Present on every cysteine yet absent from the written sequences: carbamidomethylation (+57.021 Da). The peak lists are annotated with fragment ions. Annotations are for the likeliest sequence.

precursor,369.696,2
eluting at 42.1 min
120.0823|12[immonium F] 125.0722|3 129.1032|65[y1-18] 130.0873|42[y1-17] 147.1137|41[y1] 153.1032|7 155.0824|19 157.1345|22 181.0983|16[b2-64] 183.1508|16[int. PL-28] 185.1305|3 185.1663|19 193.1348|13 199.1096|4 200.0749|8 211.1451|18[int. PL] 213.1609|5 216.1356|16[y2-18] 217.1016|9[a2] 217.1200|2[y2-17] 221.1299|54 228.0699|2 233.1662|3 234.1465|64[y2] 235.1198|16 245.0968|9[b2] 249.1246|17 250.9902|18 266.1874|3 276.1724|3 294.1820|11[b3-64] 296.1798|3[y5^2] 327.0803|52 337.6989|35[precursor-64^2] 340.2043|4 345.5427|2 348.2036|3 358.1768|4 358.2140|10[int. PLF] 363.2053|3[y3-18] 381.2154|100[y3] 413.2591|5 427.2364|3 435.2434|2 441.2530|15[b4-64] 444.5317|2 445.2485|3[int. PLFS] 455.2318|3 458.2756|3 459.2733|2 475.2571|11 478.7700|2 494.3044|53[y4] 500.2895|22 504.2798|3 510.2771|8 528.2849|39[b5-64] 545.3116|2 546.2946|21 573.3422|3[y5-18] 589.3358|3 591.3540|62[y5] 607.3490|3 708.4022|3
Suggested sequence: M[Oxidation]PLFSK, probability 99%
Modified residues: oxidation on M1; Chemical formula: C34H55N7O9S; Calculated monoisotopic mass: 737.3782 Da; Protein's organism: Homo sapiens; Measured neutral mass: 737.377 Da; Residues the ladder does not order: none

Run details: The sample comes from Homo sapiens. The digesting enzyme was trypsin. For these spectra the fragmentation method was HCD.